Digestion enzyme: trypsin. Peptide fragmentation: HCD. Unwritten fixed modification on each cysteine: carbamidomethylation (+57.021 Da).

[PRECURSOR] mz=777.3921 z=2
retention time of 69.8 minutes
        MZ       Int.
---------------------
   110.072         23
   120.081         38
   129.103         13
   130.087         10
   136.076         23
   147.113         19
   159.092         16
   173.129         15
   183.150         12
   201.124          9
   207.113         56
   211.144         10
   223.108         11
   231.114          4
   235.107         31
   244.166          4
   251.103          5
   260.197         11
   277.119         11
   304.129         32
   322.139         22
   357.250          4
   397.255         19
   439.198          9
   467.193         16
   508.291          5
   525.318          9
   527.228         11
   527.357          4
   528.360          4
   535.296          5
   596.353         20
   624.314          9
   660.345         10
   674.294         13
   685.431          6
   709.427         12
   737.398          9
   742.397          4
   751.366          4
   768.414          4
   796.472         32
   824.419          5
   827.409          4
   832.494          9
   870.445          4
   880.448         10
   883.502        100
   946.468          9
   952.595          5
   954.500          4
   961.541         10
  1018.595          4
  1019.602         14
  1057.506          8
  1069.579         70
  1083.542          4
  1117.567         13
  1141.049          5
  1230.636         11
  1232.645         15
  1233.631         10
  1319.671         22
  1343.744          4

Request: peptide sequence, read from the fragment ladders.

Precursor record: m/z 777.3921 | charge 2+ | neutral mass 1552.770 Da.

y series, C-terminal end first, starting from the mass of water plus a proton (19.018):
y1 147.113: +128.095 = K
y2 260.197: +113.084 = L/I
y3 397.255: +137.058 = H
y4 525.318: +128.063 = Q
y5 596.353: +71.035 = A
y6 709.427: +113.074 = L/I
y7 796.472: +87.045 = S
y8 883.502: +87.030 = S
y9 1069.579: +186.077 = W
y10 1232.645: +163.066 = Y
y11 1319.671: +87.026 = S
From the end of the y ladder to the whole peptide (MH+): 234.11 = tentatively A + Y, or F + S, or H + P, order unknown

b series, read from the N-terminus, beginning at a proton (1.007):
b2 235.107: +234.100 = tentatively A + Y, or F + S, or H + P, order unknown
b3 322.139: +87.032 = S

These steps get as far as [234.100]SYWSSLAQHLK, leaving the gaps open. Read L as L or I.

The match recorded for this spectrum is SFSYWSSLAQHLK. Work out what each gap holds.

SF weighs 234.100, for the gap of 234.100.
Calculated mass 1552.767 Da; observed 1552.770 Da.

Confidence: 99%
Assigned peaks: 883.502 is y8 | 1069.579 is y9 | 207.113 is a2 | 120.081 is immonium F | 304.129 is b3-18 | 796.472 is y7 | 235.107 is b2 | 110.072 is immonium H | 136.076 is immonium Y | 1319.671 is y11 | 322.139 is b3 | 596.353 is y5 | 397.255 is y3 | 147.113 is y1 | 159.092 is immonium W | 467.193 is b4-18 | 1232.645 is y10 | 173.129 is int SL-28 | 129.103 is y1-18 | 709.427 is y6 | 260.197 is y2 | 223.108 is int SY-28 | 660.345 is y11(2+) | 130.087 is y1-17 | 525.318 is y4 | 201.124 is int SL | 508.291 is y4-17 | 535.296 is y9(2+) | 251.103 is int SY